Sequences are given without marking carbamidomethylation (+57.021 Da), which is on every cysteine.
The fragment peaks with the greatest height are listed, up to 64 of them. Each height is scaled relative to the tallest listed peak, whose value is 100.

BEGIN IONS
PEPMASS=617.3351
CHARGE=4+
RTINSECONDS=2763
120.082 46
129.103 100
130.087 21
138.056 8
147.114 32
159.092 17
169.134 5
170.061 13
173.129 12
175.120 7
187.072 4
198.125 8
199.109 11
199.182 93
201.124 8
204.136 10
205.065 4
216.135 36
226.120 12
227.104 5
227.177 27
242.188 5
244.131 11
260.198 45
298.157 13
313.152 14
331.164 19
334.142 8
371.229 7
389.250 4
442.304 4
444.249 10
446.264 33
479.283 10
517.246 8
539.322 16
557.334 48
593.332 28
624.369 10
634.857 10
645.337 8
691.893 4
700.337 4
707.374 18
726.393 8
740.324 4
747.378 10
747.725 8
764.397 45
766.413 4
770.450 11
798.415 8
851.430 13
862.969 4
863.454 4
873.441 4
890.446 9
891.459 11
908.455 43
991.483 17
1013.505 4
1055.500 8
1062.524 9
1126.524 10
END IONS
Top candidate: LLSKDWKDKLLAM[Oxidation]GSGNFGEIK [0.99]
PTMs: oxidation on M13 | Elemental formula: C111H180N28O33S | Error: +5.0 ppm | Explained intensity: 81% | Cleavages seen: 14 of 21 | Observed mass: 2465.311 Da | Order taken from the database: S3-K4, W6-K7, D8-L11, G19-E20
Marked peaks:
129.103,y1-H2O
199.182,a2
557.334,b5
120.082,immonium F
260.198,y2
764.397,y7
908.455,y9
216.135,SK internal
446.264,y4
147.114,y1
593.332,y5
227.177,b2
130.087,y1-NH3
331.164,SKD internal
707.374,y6
159.092,immonium W
539.322,b5-H2O
313.152,SKD-H2O internal
851.430,y8
173.129,LS-CO internal
244.131,KD internal
747.378,y20+++
444.249,LSKD internal
1126.524,y11
1062.524,y11-CH4SO
890.446,y9-H2O
201.124,LS internal
726.393,b6-NH3
798.415,y15++
334.142,FGE internal
517.246,SKDW internal
1055.500,y10
198.125,SK-H2O internal
371.229,y3-H2O
242.188,y2-H2O
442.304,b4
766.413,y15-CH4SO++
205.065,M[Oxidation]G internal
187.072,GE internal

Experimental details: Sample from Homo sapiens. Peptides were generated by digestion with trypsin. Fragmentation technique: HCD.